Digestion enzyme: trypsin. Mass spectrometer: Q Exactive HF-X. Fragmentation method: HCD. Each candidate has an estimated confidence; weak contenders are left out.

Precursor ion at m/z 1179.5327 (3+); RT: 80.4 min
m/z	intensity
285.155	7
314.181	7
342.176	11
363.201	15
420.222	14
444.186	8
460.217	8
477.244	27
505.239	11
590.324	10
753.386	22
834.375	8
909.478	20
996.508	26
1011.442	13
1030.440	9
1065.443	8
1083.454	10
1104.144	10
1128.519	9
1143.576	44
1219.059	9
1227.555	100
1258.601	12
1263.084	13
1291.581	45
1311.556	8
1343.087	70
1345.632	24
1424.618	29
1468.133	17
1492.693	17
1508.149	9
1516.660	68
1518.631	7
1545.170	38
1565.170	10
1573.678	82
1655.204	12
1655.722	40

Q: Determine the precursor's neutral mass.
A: 3535.576 Da. Working: subtract the proton mass 1.00728 from the m/z, then multiply by 3.

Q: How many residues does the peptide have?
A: 33 residues in total.

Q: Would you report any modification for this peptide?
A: No modifications to list.

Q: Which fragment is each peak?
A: 590.324: y5 | 753.386: y6 +Y | 909.478: y8 +GV | 996.508: y9 +S | 1143.576: y10 +F | 1258.601: y11 +D | 1345.632: y12 +S | 1492.693: y13 +F | 1128.519: y19 2+ | 1227.555: y21 2+ +PT | 1263.084: y22 2+ +A | 1291.581: y23 2+ +G | 1424.618: y25 2+ +YC | 1468.133: y26 2+ +S | 1516.660: y27 2+ +P | 1545.170: y28 2+ +G | 1573.678: y29 2+ +G | 1655.204: y30 2+ +Y | 505.239: b6 | 1083.454: b12 | 1343.087: b26 2+ | 1219.059: y21-NH3 2+ | 1508.149: y27-NH3 2+ | 1565.170: y29-NH3 2+ | 834.375: b9-H2O | 1065.443: b12-H2O | 477.244: a6

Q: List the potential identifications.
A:
1) GGLYGGPSYCGAPTSQRNDYFSDFSGVYSQISR	almost certain, 99%

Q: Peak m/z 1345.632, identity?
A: mz=1345.632; ion=y12; description=the last 12 residues (SDFSGVYSQISR), charge 1+

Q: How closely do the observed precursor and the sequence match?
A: Calculated m/z: 1179.5319; error: +0.7 ppm.